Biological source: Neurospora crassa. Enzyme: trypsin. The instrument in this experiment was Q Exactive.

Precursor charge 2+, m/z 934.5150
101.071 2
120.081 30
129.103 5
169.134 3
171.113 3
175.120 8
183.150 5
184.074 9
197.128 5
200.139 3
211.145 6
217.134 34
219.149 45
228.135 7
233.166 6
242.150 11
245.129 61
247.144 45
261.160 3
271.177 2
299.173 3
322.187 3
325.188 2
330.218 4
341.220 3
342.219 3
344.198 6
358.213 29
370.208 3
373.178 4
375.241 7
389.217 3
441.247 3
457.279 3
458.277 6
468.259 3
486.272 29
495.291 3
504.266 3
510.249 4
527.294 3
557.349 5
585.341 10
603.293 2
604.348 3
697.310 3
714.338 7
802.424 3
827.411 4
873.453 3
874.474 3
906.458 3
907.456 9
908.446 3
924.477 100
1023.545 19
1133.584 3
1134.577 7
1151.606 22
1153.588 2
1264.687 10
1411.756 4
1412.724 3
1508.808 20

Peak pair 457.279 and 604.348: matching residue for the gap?
The residue matching the gap of 147.069 is phenylalanine (F), residue mass 147.068.

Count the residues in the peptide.
16 residues long.

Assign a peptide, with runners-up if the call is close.
VFIPFIQVPIGFGMFR (secure, 99%)

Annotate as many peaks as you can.
924.477,y8
245.129,int(PF)
219.149,a2
247.144,b2
217.134,int(PF-CO)
120.081,Imm-F
358.213,int(FIP)
486.272,int(PFIQ)
1151.606,y10
1508.808,y13
1023.545,y9
242.150,int(IQ)
585.341,int(PFIQV)
1264.687,y11
907.456,y8-NH3
175.120,y1
1134.577,y10-NH3
228.135,int(QV)
714.338,y6
211.145,int(IP)
233.166,int(FI-CO)
197.128,int(VP)
183.150,int(IP-CO)
1411.756,y12
510.249,y4
261.160,int(FI)
697.310,y6-NH3
200.139,int(QV-CO)
169.134,int(VP-CO)
457.279,b4
389.217,int(FIQ)
171.113,int(IG)
322.187,y2
342.219,b3-H2O
604.348,b5
341.220,int(IQV)
603.293,int(PIGFGM)
101.071,Imm-Q
325.188,int(QVP)

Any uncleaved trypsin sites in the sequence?
Count: 0.